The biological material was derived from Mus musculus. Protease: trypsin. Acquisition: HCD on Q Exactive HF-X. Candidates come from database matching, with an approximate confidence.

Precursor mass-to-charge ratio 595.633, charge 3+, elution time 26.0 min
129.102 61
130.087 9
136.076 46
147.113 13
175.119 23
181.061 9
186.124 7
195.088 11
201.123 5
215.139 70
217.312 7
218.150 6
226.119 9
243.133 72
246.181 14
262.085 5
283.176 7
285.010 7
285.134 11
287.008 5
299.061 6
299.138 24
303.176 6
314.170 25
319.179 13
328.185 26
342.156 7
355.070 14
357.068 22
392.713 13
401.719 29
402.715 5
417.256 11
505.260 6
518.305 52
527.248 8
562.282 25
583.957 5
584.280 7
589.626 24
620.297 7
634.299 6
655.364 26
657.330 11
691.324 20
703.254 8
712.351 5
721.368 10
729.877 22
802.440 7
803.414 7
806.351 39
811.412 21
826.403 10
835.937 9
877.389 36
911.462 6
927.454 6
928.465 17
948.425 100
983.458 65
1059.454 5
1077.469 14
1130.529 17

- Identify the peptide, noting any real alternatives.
  #1 YYTRLGNDFHTNKR: 99%

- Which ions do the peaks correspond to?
  Imm-Y 136.076; y1 175.119; a2 299.138; y5-H2O++ 319.179; y5++ 328.185; y6-H2O++ 392.713; y6++ 401.719; y3 417.256; y4 518.305; b4 584.280; p-H2O+++ 589.626; b10++ 634.299; y5 655.364; y12-NH3++ 721.368; y12++ 729.877; y6 802.440; y13++ 811.412; b8 983.458; b9 1130.529

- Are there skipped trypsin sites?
  Yes, 2: after R4 and K13.

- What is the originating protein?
  Small ribosomal subunit protein eS17 (Rps17, P63276), residues 20 to 33.

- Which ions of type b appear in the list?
  b4, b8, b9 and b10.

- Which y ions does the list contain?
  y1, y3, y4, y5, y6, y12 and y13.